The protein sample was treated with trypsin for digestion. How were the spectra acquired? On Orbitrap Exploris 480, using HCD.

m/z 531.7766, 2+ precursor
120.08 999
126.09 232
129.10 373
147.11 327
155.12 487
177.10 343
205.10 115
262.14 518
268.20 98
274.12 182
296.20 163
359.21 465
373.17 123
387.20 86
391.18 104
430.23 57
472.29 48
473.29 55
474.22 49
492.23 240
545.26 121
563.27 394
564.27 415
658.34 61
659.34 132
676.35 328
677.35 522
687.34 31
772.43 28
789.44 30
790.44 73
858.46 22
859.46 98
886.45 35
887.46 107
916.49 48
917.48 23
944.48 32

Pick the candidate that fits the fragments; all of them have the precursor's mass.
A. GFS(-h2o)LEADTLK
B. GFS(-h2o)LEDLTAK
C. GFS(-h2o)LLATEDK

Option: C; peptide: GFS(-h2o)LLATEDK. The number of matched b and y ions is 7 for A, 7 for B and 11 for C.

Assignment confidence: 90%
Peaks accounted for:
mz,ion
120.08,immonium F
129.10,y1-H2O
147.11,y1
177.10,a2
205.10,b2
262.14,y2
274.12,b3
296.20,S(-h2o)LL internal
359.21,a4
373.17,y3-H2O
387.20,b4
391.18,y3
474.22,y4-H2O
492.23,y4
545.26,y5-H2O
563.27,y5
658.34,y6-H2O
676.35,y6
789.44,y7
858.46,y8